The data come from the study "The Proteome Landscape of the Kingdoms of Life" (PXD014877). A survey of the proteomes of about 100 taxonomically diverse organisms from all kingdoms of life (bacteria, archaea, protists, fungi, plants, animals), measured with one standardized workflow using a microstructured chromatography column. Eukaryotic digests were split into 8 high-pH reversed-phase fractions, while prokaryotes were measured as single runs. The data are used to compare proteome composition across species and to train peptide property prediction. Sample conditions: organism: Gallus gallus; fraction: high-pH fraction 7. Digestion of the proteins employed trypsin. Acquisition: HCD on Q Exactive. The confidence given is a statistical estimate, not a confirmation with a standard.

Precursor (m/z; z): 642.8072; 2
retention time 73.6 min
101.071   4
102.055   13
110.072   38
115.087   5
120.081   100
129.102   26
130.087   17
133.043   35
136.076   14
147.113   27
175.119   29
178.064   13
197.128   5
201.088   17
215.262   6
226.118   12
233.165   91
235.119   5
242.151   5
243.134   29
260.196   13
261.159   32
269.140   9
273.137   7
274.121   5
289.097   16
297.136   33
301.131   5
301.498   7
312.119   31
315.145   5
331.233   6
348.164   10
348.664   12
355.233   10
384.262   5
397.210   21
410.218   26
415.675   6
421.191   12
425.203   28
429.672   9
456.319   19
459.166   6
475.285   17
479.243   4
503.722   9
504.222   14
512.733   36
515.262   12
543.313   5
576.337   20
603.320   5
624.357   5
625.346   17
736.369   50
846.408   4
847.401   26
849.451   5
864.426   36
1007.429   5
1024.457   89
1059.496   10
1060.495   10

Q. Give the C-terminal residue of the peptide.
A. K (lysine).

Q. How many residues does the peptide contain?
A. Number of residues: 11.

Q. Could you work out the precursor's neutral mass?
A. That works out to 1283.600 Da: (m/z − 1.00728) × 2.

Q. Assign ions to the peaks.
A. [(147.113, "y1 +K"), (260.196, "y2 +L"), (331.233, "y3 +A"), (475.285, "y5 +GS"), (576.337, "y6 +T"), (736.369, "y7 +C(cam)"), (864.426, "y8 +Q"), (1024.457, "y9 +C(cam)"), (512.733, "y9++"), (261.159, "b2 +FL"), (421.191, "b3 +C(cam)"), (129.102, "y1-H2O"), (130.087, "y1-NH3"), (846.408, "y8-H2O"), (847.401, "y8-NH3"), (1007.429, "y9-NH3"), (503.722, "y9-H2O++"), (504.222, "y9-NH3++"), (233.165, "a2"), (274.121, "LC(cam) internal"), (289.097, "C(cam)Q internal"), (101.071, "Q immonium"), (120.081, "F immonium"), (133.043, "C(cam) immonium")]

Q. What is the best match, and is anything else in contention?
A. FLC(cam)QC(cam)TGSALK (0.99)

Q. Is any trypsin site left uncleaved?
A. Missed sites: 0.

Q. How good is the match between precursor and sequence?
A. That is an error of -0.3 ppm, since the calculated m/z is 642.8074.